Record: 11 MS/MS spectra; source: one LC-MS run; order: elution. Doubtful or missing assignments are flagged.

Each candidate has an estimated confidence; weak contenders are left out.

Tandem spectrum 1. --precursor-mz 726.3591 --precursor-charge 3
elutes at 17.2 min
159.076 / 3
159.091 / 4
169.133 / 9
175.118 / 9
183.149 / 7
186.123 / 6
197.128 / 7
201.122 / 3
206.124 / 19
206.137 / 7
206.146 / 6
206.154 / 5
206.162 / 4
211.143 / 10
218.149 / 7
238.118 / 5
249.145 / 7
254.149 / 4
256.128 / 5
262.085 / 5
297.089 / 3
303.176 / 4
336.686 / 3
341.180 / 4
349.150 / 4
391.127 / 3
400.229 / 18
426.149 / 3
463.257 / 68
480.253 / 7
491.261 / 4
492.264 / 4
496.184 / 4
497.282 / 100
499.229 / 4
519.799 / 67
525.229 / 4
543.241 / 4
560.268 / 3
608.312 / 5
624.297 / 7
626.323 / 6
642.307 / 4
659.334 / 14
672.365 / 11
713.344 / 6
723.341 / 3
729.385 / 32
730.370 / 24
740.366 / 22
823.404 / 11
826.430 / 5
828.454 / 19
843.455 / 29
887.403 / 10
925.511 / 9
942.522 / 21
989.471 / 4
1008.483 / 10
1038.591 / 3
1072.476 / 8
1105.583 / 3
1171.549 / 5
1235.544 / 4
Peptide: (+57.02)-DATSKVALVYGQM(+15.99)NEPPGAR
Match probability: 0.35
Alternative assignments: DATSK(+57.02)VALVYGQM(+15.99)NEPPGAR, 0.35
Localization is not certain.
Explained peaks under the best match: y1 at 175.118, y5(2+) at 249.145, internal M(+15.99)N at 262.085, y3 at 303.176, internal YGQ at 349.150, internal M(+15.99)NE at 391.127, y4 at 400.229, y5-17 at 480.253, internal YGQM(+15.99) at 496.184, y5 at 497.282, y9-18(2+) at 499.229, b5-17 at 543.241, b5 at 560.268, y6-18 at 608.312, y6 at 626.323, b6-17 at 642.307, b6 at 659.334, b7-17 at 713.344, y7-17 at 723.341, b7 at 730.370, y7 at 740.366, y8-64 at 823.404, b8-17 at 826.430, b8 at 843.455, y8 at 887.403, b9 at 942.522, y10-64 at 1008.483, y10 at 1072.476, b10 at 1105.583, y11-64 at 1171.549, y11 at 1235.544

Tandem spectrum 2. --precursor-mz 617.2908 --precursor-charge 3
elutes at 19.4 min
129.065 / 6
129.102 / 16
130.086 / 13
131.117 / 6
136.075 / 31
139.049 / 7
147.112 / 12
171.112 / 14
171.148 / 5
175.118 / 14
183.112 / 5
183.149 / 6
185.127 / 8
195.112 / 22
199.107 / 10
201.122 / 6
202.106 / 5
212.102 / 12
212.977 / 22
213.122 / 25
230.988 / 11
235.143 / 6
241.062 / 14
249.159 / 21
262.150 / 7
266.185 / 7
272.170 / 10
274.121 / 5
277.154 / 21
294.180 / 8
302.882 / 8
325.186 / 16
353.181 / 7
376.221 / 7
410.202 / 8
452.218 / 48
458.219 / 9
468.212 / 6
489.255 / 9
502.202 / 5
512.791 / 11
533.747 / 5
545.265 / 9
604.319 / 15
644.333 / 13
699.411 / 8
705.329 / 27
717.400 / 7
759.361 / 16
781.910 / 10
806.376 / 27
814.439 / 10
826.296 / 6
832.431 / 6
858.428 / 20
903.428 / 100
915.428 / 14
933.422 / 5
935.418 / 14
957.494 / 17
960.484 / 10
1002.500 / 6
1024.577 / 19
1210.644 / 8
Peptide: IM(+15.99)NVIGEPIDERGPIK + an iron(III) ion in place of three protons (+52.911 Da) (site open)
Match probability: 0.40
Alternative assignments: none in contention
Explained peaks: y1-18 at 129.102, y1-17 at 130.086, y1 at 147.112, y9(2+) at 512.791, y6 at 699.411, y7 at 814.439, b7 at 826.296, y9 at 1024.577

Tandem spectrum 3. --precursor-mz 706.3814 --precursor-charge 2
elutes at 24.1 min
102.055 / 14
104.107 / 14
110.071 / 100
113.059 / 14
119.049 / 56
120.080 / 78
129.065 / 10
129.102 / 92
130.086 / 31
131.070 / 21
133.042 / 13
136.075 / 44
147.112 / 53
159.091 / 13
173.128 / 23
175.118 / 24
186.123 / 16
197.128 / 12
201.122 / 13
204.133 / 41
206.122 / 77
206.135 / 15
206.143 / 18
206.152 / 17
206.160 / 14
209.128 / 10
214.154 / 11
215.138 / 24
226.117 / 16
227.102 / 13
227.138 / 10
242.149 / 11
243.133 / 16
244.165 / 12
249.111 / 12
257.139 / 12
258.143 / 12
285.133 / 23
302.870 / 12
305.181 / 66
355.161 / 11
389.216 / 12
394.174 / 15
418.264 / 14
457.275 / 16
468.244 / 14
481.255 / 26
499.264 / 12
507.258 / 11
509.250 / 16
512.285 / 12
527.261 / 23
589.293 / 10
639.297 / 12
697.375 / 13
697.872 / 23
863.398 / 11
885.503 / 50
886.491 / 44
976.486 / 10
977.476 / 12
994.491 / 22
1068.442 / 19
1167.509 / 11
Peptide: Q(+0.98)LFHPEQLITGK
Match probability: 0.30
Alternative assignments: QLFHPEQ(+0.98)LITGK, 0.15
Localization is not certain.
Explained peaks under the best match: a1 at 102.055, Imm-H at 110.071, Imm-F at 120.080, y1-18 at 129.102, y1-17 at 130.086, y1 at 147.112, y2-18 at 186.123, y2 at 204.133, internal QL-28 at 214.154, a2 at 215.138, internal PE at 227.102, internal QL at 242.149, b2 at 243.133, internal FH-28 at 257.139, internal FH at 285.133, y3 at 305.181, internal PEQ at 355.161, y4 at 418.264, internal PEQL at 468.244, a4 at 499.264, b4-18 at 509.250, b4 at 527.261, parent-18(2+) at 697.375, parent-17(2+) at 697.872, b7-18 at 863.398, y8 at 885.503, b8-18 at 976.486, b8-17 at 977.476, b8 at 994.491

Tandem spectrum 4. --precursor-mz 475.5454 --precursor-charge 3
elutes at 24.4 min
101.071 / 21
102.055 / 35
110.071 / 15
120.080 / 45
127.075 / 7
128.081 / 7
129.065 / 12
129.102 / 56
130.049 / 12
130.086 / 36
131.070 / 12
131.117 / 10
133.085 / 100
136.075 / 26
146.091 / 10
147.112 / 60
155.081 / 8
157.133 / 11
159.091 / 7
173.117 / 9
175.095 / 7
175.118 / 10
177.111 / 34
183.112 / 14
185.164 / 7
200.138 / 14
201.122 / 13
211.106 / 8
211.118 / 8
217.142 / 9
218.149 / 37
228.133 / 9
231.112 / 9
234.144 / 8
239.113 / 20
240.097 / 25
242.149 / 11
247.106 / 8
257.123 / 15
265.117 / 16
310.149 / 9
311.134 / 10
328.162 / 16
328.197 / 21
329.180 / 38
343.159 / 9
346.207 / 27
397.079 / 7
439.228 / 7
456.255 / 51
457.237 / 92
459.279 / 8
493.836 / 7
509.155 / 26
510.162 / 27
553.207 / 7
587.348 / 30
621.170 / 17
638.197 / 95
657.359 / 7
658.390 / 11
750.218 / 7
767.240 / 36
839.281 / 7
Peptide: LNDLEEALQQAK and an iron(III) ion in place of three protons (+52.911 Da), position not fixed by the fragments
Match probability: 0.90
Alternative assignments: none in contention
From protein: Keratin, type II cytoskeletal 2 epidermal (KRT2, P35908)
Protein's organism: Homo sapiens
Explained peaks: Imm-Q at 101.071, Imm-E at 102.055, y1-18 at 129.102, y1-17 at 130.086, y1 at 147.112, a2 at 200.138, y2-17 at 201.122, b2-17 at 211.106, y2 at 218.149, b2 at 228.133, internal QQA at 328.162, y3-18 at 328.197, y3-17 at 329.180, b3 at 343.159, y3 at 346.207, y4-18 at 456.255, y4-17 at 457.237, y5 at 587.348, b5-17 at 621.170, b5 at 638.197, y6 at 658.390, b6-17 at 750.218, b6 at 767.240

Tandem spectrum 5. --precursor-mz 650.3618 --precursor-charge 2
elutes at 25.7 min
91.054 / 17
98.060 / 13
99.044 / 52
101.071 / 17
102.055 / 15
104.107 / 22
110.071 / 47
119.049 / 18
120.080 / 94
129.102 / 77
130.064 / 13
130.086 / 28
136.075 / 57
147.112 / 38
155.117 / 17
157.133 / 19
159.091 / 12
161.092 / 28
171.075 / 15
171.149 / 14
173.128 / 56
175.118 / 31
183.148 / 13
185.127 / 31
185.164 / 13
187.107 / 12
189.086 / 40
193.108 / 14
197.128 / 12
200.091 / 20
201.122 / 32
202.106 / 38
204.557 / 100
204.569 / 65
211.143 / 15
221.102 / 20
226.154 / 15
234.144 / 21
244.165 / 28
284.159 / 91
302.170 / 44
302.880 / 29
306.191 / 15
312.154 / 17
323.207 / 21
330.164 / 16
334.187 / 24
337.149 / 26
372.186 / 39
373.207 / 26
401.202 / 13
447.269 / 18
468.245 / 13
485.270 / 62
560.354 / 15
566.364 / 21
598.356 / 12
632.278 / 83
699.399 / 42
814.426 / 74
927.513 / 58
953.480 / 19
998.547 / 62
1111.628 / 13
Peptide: TSIAIDTIIN(-17.03)QK
Match probability: 0.65
Alternative assignments: TSIAIDTIINQ(-17.03)K, 0.10
Localization is not certain.
Explained peaks under the best match: Imm-Q at 101.071, y1-18 at 129.102, y1-17 at 130.086, y1 at 147.112, a2 at 161.092, b2-18 at 171.075, b2 at 189.086, b3-18 at 284.159, b3 at 302.170, internal IDT-18 at 312.154, internal IDT at 330.164, y3 at 372.186, b4 at 373.207, internal AIDT at 401.202, y4-17 at 468.245, y4 at 485.270, y5 at 598.356, y6 at 699.399, y7 at 814.426, y8 at 927.513, y9 at 998.547, y10 at 1111.628

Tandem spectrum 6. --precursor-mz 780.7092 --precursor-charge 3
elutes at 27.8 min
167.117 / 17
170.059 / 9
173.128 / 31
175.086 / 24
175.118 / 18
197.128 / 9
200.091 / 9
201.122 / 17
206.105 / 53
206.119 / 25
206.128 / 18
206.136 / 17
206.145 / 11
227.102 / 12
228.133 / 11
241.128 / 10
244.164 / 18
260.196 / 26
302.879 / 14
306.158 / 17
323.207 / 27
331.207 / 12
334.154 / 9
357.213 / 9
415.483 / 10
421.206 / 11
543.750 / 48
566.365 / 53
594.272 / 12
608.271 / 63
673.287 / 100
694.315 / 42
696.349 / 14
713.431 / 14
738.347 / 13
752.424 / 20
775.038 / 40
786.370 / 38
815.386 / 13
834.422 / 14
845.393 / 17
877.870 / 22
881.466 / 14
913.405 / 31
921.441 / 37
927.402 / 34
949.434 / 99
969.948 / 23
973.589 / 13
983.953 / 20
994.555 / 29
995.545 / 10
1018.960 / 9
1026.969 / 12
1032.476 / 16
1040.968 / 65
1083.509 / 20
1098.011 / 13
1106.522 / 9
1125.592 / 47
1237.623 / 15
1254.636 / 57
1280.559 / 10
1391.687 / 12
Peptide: TREGNDLYHEMIESGVINLK and a sodium ion in place of a proton (+21.982 Da), position not fixed by the fragments
Match probability: 0.90
Alternative assignments: none in contention
From protein: ATP synthase F(1) complex catalytic subunit beta, mitochondrial (Atp5f1b, P56480)
Protein's organism: Mus musculus
Explained peaks: internal IN at 228.133, b2-17 at 241.128, y4(2+) at 244.164, y2 at 260.196, y3-17 at 357.213, b9(2+) at 543.750, b10(2+) at 608.271, b6 at 673.287, y12(2+) at 696.349, parent-17(3+) at 775.038, b7 at 786.370, y14(2+) at 834.422, b15(2+) at 877.870, y8 at 881.466, a8 at 921.441, b16(2+) at 927.402, b8 at 949.434, b17(2+) at 983.953, y9 at 994.555, b18(2+) at 1040.968, y10 at 1125.592, y11 at 1254.636, y12 at 1391.687

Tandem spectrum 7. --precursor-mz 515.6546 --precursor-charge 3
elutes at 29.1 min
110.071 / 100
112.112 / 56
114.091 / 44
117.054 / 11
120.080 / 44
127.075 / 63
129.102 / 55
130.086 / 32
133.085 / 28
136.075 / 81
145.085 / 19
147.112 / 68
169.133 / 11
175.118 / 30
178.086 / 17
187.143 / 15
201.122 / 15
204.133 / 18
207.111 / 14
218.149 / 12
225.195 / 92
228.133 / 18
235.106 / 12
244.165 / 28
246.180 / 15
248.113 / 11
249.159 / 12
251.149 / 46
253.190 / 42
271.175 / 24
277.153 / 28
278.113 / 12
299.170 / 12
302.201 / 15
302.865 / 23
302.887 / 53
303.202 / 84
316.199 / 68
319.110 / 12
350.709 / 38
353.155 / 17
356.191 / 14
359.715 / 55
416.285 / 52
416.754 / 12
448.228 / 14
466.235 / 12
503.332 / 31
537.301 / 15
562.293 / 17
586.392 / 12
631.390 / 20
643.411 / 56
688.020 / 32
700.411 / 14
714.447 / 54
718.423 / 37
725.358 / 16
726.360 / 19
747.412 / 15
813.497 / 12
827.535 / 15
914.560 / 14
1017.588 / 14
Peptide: (+26.02)-LLIHQSLAGGIIGVK
Match probability: 0.85
Alternative assignments: none in contention
From protein: Heterogeneous nuclear ribonucleoprotein K (Hnrnpk, P61979)
Protein's organism: Mus musculus
Explained peaks: Imm-H at 110.071, a1 at 112.112, y1-18 at 129.102, y1-17 at 130.086, y1 at 147.112, internal SL at 201.122, a2 at 225.195, internal GGI at 228.133, y2 at 246.180, internal IH at 251.149, b2 at 253.190, internal LAGG at 299.170, y3 at 303.202, b5(2+) at 316.199, b6-18(2+) at 350.709, internal HQS at 353.155, b6(2+) at 359.715, y4 at 416.285, b4 at 503.332, y6 at 586.392, b5 at 631.390, y7 at 643.411, b6-18 at 700.411, y8 at 714.447, b6 at 718.423, b7-18 at 813.497, y9 at 827.535, y10 at 914.560

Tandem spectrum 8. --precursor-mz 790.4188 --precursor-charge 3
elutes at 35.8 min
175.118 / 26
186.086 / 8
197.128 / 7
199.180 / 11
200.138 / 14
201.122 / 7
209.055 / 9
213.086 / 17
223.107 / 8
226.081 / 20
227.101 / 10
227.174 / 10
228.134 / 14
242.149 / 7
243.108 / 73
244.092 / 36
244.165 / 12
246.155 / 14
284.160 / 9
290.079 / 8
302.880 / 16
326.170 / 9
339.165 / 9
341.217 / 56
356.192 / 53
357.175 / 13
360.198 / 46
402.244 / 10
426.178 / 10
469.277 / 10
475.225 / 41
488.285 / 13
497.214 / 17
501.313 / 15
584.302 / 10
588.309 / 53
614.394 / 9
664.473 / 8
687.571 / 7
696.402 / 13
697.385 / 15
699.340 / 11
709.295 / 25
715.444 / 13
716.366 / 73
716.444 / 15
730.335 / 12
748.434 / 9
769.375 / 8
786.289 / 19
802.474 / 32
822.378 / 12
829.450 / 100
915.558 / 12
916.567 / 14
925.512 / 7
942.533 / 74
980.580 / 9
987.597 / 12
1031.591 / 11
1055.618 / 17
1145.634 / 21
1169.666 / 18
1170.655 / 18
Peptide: NQILN(+0.98)LTTDNANILLQIDNAR isolated at M+1
Match probability: 0.85
Alternative assignments: none in contention
From protein: Keratin, type I cytoskeletal 10 (KRT10, P13645)
Protein's organism: Homo sapiens
Explained peaks: y1 at 175.118, internal NA at 186.086, internal IL-28 at 199.180, internal NI-28 at 200.138, b2-17 at 226.081, internal IL at 227.174, internal NI at 228.134, internal QI at 242.149, b2 at 243.108, y2 at 246.155, b3-17 at 339.165, internal NIL at 341.217, b3 at 356.192, internal QID at 357.175, y3 at 360.198, b4 at 469.277, y4 at 475.225, b5 at 584.302, y5 at 588.309, b6 at 697.385, y6-17 at 699.340, y6 at 716.366, y7 at 829.450, y8-17 at 925.512, y8 at 942.533, y9 at 1055.618, y10 at 1169.666

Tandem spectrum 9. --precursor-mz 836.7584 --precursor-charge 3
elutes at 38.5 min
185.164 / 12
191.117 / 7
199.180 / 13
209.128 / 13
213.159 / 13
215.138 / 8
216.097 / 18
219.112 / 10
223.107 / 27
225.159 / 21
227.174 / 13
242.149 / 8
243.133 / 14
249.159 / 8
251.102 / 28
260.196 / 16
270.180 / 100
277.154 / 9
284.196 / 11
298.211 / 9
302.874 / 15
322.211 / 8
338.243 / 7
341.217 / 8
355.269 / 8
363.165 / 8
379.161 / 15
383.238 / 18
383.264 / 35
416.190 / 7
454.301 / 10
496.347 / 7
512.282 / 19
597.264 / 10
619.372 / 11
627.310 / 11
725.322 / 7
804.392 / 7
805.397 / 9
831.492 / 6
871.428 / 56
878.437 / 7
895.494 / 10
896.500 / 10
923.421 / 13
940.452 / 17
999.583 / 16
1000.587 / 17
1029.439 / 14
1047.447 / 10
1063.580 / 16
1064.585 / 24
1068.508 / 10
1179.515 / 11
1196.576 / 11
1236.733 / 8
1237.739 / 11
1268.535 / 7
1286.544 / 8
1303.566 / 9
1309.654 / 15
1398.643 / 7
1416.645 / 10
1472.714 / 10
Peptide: GLVLIAFSQYLQQC(+57.02)P(+15.99)FDEHVK
Match probability: 0.30
Alternative assignments: none in contention
Explained peaks: b3 at 270.180, internal LIA at 298.211, a4 at 355.269, internal FSQ at 363.165, internal SQY at 379.161, y3 at 383.238, b4 at 383.264, b5 at 496.347, y4 at 512.282, y5 at 627.310, y8-18 at 1029.439, y8 at 1047.447, y10-17 at 1286.544, y10 at 1303.566, y11-18 at 1398.643, y11 at 1416.645

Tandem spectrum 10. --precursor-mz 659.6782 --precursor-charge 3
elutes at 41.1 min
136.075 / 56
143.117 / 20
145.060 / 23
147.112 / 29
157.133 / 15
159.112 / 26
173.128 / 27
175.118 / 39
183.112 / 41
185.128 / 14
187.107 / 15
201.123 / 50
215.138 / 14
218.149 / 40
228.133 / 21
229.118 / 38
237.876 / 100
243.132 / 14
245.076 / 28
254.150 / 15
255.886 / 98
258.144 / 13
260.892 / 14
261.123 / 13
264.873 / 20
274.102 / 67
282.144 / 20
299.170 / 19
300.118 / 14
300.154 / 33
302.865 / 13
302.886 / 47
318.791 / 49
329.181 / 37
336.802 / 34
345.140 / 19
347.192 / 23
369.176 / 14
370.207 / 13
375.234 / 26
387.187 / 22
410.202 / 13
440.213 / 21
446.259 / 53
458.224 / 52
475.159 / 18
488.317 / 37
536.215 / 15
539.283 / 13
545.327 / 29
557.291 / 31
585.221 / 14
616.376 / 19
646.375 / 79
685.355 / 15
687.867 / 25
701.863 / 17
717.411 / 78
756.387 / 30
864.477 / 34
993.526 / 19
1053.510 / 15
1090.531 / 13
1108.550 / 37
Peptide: SGELAVQALDQ(+0.98)FATVVEAK
Match probability: 0.98
Alternative assignments: none in contention
From protein: Very long-chain specific acyl-CoA dehydrogenase, mitochondrial (Acadvl, P50544)
Protein's organism: Mus musculus
Explained peaks: b2 at 145.060, y1 at 147.112, internal LA-28 at 157.133, internal LA at 185.128, y2-17 at 201.123, internal EL-28 at 215.138, y2 at 218.149, internal VQ at 228.133, internal LD at 229.118, internal EL at 243.132, internal DQ(+0.98) at 245.076, b3 at 274.102, internal GEL-18 at 282.144, internal AVQ at 299.170, internal GEL at 300.154, y3-18 at 329.181, y3 at 347.192, b4-18 at 369.176, internal AVQA at 370.207, b4 at 387.187, b5-18 at 440.213, y4 at 446.259, b5 at 458.224, b6-18 at 539.283, y5 at 545.327, b6 at 557.291, y6 at 646.375, b7 at 685.355, y13-18(2+) at 701.863, y7 at 717.411, b8 at 756.387, y8 at 864.477, y9 at 993.526, y10-18 at 1090.531, y10 at 1108.550

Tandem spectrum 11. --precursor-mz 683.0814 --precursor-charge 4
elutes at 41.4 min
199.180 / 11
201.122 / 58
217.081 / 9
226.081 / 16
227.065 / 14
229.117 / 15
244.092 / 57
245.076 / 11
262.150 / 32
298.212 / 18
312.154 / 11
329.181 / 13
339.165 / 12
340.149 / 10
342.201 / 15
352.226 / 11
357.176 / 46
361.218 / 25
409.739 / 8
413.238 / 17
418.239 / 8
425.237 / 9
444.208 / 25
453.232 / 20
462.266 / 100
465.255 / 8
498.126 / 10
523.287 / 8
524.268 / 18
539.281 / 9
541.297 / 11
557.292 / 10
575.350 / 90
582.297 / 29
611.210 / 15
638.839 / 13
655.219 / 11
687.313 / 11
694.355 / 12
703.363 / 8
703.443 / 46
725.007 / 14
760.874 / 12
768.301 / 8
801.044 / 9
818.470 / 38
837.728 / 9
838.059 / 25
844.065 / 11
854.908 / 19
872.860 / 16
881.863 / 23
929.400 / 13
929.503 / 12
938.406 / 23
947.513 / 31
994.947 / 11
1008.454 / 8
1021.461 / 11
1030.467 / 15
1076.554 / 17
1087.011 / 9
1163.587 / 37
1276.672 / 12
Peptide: SLQDIIAILGM(+15.99)DELSEEDKLTVSR, carrying a calcium ion in place of two protons (+37.947 Da) at an undetermined site
Match probability: 0.90
Alternative assignments: none in contention
From protein: ATP synthase F(1) complex catalytic subunit beta, mitochondrial (Atp5f1b, P56480)
Protein's organism: Mus musculus
Explained peaks: b2 at 201.122, internal SE at 217.081, internal ED-18 at 227.065, internal DI at 229.117, internal QD at 244.092, internal ED at 245.076, y2 at 262.150, internal IIA at 298.212, b3-17 at 312.154, b3 at 329.181, internal DII at 342.201, y6(2+) at 352.226, internal LQD at 357.176, y3 at 361.218, y7(2+) at 409.739, internal DIIA at 413.238, b4 at 444.208, y4 at 462.266, y8-18(2+) at 465.255, b5-18 at 539.281, b5 at 557.292, y5 at 575.350, y10(2+) at 582.297, y11(2+) at 638.839, y12-18(2+) at 694.355, y12(2+) at 703.363, y6 at 703.443, y21(3+) at 801.044, y7 at 818.470, y8-18 at 929.503, y8 at 947.513, y9 at 1076.554, y19(2+) at 1087.011, y10 at 1163.587, y11 at 1276.672

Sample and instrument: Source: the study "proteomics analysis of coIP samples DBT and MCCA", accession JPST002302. Organism(s): Mus musculus. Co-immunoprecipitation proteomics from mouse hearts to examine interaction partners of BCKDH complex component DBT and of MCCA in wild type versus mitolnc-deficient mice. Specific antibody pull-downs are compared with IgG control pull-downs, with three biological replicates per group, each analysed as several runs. Recorded for this sample: genotype: wild type; treatment: anti-DBT antibody pull-down. Cleaved with trypsin. MS2 spectra: HCD, acquired on Q Exactive.